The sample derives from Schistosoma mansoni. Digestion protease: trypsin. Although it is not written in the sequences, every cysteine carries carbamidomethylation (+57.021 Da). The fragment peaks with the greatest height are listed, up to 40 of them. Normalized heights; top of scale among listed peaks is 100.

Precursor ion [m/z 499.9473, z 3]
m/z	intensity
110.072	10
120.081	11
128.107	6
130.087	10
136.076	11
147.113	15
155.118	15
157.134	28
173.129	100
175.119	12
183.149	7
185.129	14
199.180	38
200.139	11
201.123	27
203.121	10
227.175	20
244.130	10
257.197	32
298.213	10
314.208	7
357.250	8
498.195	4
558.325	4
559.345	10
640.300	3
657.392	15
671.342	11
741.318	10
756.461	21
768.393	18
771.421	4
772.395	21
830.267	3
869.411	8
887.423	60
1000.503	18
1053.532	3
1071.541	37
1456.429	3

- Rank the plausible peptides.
  1. SILIAIDGSEHSKK, 99%

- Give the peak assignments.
  immonium H at 110.072 | y1-NH3 at 130.087 | y1 at 147.113 | int(IA-CO) at 157.134 | a2 at 173.129 | int(IA) at 185.129 | int(IL-CO) at 199.180 | b2 at 201.123 | int(IL) at 227.175 | y2-H2O at 257.197 | int(LIA) at 298.213 | b3 at 314.208 | y7 at 772.395 | y8-H2O at 869.411 | y8 at 887.423 | y9 at 1000.503 | y10-H2O at 1053.532 | y10 at 1071.541

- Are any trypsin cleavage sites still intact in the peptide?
  The count is 1, after K13.

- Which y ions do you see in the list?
  y1, y7, y8, y9 and y10.

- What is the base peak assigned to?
  m/z 173.129 = a2; the first 2 residues (SI), charge 1+, minus CO.

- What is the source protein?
  Smp_200240 (G4V5S1), residues 19 to 32.